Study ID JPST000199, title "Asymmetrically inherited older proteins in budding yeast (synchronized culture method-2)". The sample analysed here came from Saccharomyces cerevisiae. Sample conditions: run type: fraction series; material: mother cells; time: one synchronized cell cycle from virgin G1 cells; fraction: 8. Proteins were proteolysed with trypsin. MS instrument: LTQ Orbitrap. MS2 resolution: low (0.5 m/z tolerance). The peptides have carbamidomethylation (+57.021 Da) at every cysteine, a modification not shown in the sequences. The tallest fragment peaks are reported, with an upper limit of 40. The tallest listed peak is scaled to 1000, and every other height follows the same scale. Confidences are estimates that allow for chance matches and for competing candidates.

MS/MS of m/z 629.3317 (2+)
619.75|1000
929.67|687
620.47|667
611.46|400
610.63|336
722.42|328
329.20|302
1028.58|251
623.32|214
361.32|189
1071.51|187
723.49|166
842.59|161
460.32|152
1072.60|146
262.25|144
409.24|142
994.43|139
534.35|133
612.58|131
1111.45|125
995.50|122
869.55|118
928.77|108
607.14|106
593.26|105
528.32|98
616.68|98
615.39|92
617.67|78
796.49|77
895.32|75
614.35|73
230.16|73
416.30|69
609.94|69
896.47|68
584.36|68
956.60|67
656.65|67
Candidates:
1. NDVSWQLYVK(+6.02): confident, 99%
PTMs: a heavy SILAC label on K10; Formula: C52[13C]6H86N14O17; Calculated monoisotopic mass: 1256.6497 Da; Share of listed intensity explained: 32%; Bonds covered: 5 of 9; Source protein: Glutamate synthase [NADH] (GLT1, Q12680); Location: 887-896; Species: Saccharomyces cerevisiae; Observed mass: 1256.649 Da
Assigned peaks:
  528.32 y4
  656.65 y5
  842.59 y6
  929.67 y7
  1028.58 y8
  230.16 b2
  329.20 b3
  416.30 b4
  584.36 b5-18
  620.47 precursor-18^2+